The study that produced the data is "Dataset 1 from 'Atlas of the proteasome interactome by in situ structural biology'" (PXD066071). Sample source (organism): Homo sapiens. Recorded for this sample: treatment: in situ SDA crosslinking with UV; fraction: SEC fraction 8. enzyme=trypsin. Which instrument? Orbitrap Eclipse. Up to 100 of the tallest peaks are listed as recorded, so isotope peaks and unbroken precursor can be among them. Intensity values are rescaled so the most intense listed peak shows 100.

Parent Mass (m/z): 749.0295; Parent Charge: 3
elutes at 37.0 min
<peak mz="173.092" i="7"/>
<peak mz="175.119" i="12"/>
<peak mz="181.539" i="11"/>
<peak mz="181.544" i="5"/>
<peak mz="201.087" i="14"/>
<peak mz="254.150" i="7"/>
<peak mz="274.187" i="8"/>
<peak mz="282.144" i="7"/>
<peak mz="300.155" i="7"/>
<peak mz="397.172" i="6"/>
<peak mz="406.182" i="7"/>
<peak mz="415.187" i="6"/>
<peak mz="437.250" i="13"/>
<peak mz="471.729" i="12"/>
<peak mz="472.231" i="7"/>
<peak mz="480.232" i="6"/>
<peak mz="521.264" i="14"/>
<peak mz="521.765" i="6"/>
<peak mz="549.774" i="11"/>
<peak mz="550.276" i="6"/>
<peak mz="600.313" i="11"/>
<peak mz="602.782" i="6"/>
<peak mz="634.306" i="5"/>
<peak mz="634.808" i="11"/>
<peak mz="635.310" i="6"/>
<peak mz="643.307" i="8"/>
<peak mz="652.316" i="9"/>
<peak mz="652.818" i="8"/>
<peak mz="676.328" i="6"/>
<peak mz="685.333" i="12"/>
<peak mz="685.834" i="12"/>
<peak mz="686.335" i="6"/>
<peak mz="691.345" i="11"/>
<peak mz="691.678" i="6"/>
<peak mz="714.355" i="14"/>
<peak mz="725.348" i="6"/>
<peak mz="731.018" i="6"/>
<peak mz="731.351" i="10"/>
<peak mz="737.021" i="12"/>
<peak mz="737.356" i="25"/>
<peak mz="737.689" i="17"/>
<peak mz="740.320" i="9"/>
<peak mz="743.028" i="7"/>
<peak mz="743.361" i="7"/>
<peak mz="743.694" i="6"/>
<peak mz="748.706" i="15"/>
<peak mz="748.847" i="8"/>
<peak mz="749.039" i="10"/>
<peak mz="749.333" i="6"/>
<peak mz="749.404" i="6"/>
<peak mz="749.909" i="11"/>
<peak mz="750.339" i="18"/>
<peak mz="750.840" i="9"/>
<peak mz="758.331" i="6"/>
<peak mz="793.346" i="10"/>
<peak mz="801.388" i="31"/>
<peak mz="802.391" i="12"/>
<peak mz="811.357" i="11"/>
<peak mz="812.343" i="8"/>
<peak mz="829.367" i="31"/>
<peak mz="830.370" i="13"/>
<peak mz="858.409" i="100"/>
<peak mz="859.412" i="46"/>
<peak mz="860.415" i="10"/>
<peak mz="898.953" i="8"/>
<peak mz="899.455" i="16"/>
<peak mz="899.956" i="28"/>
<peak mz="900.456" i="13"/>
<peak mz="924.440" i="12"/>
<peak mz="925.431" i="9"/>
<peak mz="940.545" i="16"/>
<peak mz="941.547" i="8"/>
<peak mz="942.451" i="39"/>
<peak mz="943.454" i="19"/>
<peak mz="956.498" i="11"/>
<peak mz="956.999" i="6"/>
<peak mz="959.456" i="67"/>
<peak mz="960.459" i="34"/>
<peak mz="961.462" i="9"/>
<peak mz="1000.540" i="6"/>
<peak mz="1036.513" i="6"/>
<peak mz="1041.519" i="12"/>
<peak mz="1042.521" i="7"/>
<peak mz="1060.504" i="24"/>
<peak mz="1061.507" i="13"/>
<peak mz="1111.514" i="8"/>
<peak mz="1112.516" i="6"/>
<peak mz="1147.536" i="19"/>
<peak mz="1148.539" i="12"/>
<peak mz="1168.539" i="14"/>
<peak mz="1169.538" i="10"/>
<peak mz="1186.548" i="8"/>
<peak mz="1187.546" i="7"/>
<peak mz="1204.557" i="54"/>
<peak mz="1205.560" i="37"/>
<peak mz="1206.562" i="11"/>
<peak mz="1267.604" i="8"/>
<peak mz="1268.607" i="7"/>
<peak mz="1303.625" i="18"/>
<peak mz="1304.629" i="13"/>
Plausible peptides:
1. EAVDQNTAIVGSTTGSNYYVR (high)
Modifications: none | Molecular formula: C95H149N27O36 | Calculated monoisotopic mass: 2244.0659 Da | Mass error: +0.4 ppm | Share of listed intensity explained: 65% | Backbone bonds with an ion: 17 of 20 | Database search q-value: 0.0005 | Precursor neutral mass: 2244.067 Da
Explained peaks:
mz,ion
173.092,a2+
175.119,y1+
201.087,b2+
274.187,y2+
282.144,b3-H2O+
300.155,b3+
397.172,b4-H2O+
415.187,b4+
437.250,y3+
480.232,y8++
600.313,y4+
602.782,y11++
643.307,y12-H2O++
652.316,y12++
652.818,y12++ isotope
714.355,y5+
740.320,b7-H2O+
743.028,precursor-H2O+++
743.361,precursor-H2O+++ isotope
743.694,precursor-H2O+++ 2nd isotope
758.331,b7+
801.388,y6+
802.391,y6+ isotope
811.357,b8-H2O+
812.343,b8-NH3+
829.367,b8+
830.370,b8+ isotope
858.409,y7+
859.412,y7+ isotope
860.415,y7+ 2nd isotope
924.440,b9-H2O+
925.431,b9-NH3+
942.451,b9+
943.454,b9+ isotope
959.456,y8+
960.459,y8+ isotope
961.462,y8+ 2nd isotope
1041.519,b10+
1042.521,b10+ isotope
1060.504,y9+
1061.507,y9+ isotope
1147.536,y10+
1148.539,y10+ isotope
1168.539,b12-NH3+
1169.538,b12-NH3+ isotope
1186.548,y11-H2O+
1187.546,y11-H2O+ isotope
1204.557,y11+
1205.560,y11+ isotope
1206.562,y11+ 2nd isotope
1303.625,y12+
1304.629,y12+ isotope